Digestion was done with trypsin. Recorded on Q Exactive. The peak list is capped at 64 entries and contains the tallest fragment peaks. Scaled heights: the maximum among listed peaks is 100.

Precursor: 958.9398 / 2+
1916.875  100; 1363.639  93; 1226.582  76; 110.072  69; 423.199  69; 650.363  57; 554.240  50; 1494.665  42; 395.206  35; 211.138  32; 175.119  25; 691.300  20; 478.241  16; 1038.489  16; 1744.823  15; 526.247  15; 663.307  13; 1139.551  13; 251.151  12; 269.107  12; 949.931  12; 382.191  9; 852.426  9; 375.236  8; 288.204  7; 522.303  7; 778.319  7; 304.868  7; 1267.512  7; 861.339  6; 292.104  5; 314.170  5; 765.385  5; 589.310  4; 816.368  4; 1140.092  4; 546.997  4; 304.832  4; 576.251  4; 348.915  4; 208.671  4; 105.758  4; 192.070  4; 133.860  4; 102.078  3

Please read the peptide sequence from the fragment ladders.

A neutral mass of 1915.865 Da follows from the precursor at m/z 958.9398 with charge 2+.

y ladder from the C-terminus, baseline water + proton = 19.018:
y1 175.119: +156.101 = R
y2 288.204: +113.085 = L/I
y3 375.236: +87.032 = S
y4 522.303: +147.067 = F
y 650.363: +128.060 = a gap (could be Q, or A + G, in either order)
y 765.385: +115.022 = D
y 852.426: +87.041 = S
y 1038.489: +186.063 = W
y 1139.551: +101.062 = T
y 1226.582: +87.031 = S
y 1363.639: +137.057 = H
y 1494.665: +131.026 = M
y 1744.823: +250.158 = a gap (could be H + L/I, in either order)
The gap from the last y ion to the whole peptide (MH+) is 172.05, which corresponds to a gap (could be D + G, in either order)

Here is the b series, read from the N-terminus and starting from a proton (1.007):
b 423.199: +422.192 = an unread stretch
b 554.240: +131.041 = M
b 691.300: +137.060 = H
b 778.319: +87.019 = S
b 1267.512: +489.193 = an unread stretch

These steps get as far as (172.05 Da)(250.158 Da)MHSTWSD(128.060 Da)FSLR, leaving the gaps open. Read L as L or I.

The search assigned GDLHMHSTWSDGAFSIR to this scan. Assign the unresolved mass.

The gap of 172.05 is GD, calculated 172.048.
The gap of 250.158 is LH, calculated 250.143.
The gap of 128.060 is GA, calculated 128.059.
Whole peptide: calculated 1915.864 Da, measured 1915.865.

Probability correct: 99%
Ions assigned:
mz,ion
1916.875,precursor
1363.639,y(12)
1226.582,y(11)
110.072,imm H
423.199,b(4)
650.363,y(6)
554.240,b(5)
1494.665,y(13)
395.206,a(4)
175.119,y(1)
691.300,b(6)
1038.489,y(9)
1744.823,y(15)
526.247,a(5)
663.307,a(6)
1139.551,y(10)
251.151,int LH
269.107,int HM
949.931,precursor-H2O^2
382.191,int LHM
852.426,y(8)
375.236,y(3)
288.204,y(2)
522.303,y(4)
778.319,b(7)
1267.512,b(11)
765.385,y(7)
816.368,y(14)^2